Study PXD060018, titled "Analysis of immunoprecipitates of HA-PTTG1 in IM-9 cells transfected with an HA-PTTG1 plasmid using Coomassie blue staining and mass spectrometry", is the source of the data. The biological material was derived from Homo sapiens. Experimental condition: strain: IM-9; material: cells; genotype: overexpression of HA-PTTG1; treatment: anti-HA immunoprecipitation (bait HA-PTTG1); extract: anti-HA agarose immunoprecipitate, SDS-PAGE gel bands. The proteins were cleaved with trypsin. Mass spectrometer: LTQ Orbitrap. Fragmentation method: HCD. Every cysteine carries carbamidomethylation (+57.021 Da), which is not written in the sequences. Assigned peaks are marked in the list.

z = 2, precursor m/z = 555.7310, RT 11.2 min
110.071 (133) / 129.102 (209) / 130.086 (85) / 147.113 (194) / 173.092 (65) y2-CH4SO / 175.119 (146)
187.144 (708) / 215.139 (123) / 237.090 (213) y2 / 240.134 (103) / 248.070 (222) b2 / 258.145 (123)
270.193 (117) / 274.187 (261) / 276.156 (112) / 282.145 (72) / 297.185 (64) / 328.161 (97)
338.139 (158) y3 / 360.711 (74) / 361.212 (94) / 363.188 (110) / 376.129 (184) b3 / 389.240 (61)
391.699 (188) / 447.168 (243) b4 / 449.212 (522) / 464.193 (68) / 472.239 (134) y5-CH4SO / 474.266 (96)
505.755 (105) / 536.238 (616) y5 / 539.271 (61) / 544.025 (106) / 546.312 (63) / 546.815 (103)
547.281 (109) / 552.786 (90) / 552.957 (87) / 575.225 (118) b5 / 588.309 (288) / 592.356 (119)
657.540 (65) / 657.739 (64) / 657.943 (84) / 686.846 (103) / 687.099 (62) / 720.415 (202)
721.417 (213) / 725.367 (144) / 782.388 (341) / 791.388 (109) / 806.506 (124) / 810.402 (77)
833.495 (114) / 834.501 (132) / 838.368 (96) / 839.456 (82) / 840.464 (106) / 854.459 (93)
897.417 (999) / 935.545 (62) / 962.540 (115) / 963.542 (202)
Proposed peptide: SCQAQPTTM(+15.99)A
ID confidence: almost certain
Molecular formula: C42H71N13O18S2; Bonds covered: 6 of 9; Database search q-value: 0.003; Source protein: Kappa-casein (CSN3, P02668); Taxon: Bos taurus; Specificity: one end was not made by the enzyme; Order not fixed by the main ion series: S1-C2, P6-T7, M9-A10